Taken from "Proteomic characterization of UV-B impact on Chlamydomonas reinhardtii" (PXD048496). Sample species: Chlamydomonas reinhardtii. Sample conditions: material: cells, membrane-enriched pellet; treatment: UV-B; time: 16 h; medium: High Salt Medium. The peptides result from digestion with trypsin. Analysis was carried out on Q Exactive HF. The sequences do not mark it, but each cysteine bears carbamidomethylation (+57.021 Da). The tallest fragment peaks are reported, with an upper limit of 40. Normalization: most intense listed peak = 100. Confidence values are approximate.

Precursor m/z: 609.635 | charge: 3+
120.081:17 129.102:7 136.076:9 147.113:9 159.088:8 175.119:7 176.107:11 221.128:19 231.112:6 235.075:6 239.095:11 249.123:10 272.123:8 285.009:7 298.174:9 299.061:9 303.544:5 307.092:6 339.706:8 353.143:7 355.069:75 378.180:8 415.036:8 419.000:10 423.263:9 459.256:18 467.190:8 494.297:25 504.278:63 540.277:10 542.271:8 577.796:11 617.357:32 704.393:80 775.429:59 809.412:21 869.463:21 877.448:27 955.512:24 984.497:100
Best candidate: FTFGSAADGPTASLGSNVK [strong]
Mods: none | Theoretical neutral mass: 1825.8846 Da | Explained intensity: 42% | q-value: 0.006 | Protein: Mitochondrial NADH:ubiquinone oxidoreductase 19 kDa subunit (CHLRE_09g416150v5, Q6QAY3) | Species: Chlamydomonas reinhardtii | Order not fixed by the main ion series: F1-T2, F3-T11, G15-V18
Assignments: immonium F (120.081), y1-H2O+ (129.102), y1+ (147.113), a2+ (221.128), b2-H2O+ (231.112), b2+ (249.123), b3-H2O+ (378.180), y5+ (504.278), y6+ (617.357), y7+ (704.393), y8+ (775.429), y10-H2O+ (955.512)